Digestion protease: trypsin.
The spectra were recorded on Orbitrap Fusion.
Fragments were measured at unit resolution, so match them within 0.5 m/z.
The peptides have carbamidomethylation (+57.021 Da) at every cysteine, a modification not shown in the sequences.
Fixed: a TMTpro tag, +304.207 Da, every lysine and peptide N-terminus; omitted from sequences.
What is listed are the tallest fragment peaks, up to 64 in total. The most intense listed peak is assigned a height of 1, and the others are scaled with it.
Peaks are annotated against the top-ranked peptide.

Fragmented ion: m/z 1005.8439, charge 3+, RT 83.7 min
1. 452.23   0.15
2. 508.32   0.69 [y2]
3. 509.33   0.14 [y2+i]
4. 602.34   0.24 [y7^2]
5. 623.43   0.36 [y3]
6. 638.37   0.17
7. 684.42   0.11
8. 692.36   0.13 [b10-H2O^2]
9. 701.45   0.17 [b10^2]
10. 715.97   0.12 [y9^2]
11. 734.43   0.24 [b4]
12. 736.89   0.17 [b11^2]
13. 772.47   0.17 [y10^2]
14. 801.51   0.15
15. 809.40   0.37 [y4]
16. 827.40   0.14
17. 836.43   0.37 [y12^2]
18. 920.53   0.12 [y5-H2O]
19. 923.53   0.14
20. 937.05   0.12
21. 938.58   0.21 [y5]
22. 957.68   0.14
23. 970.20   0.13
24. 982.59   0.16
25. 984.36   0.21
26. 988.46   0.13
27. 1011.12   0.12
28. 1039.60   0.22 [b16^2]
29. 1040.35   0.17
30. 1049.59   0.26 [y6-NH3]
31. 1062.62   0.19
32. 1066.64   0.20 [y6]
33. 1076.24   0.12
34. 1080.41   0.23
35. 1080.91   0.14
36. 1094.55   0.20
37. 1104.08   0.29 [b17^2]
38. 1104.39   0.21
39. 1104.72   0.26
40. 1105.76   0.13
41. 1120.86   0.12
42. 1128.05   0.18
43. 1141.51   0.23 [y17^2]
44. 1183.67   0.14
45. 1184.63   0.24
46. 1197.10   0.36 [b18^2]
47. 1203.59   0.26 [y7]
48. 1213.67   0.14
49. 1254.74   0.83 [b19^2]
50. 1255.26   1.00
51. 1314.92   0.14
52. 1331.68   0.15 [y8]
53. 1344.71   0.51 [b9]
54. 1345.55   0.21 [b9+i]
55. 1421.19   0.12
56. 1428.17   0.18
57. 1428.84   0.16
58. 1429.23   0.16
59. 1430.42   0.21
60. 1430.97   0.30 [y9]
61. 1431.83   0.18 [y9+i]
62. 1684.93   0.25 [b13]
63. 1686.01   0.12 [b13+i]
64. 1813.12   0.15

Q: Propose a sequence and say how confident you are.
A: TQTVCSFTDGALVQHQEWDGK
Match confidence: 99%

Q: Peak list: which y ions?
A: y2, y3, y4, y5, y6, y7, y8, y9, y10, y12 and y17.

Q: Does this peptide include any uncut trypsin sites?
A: Missed sites: 0.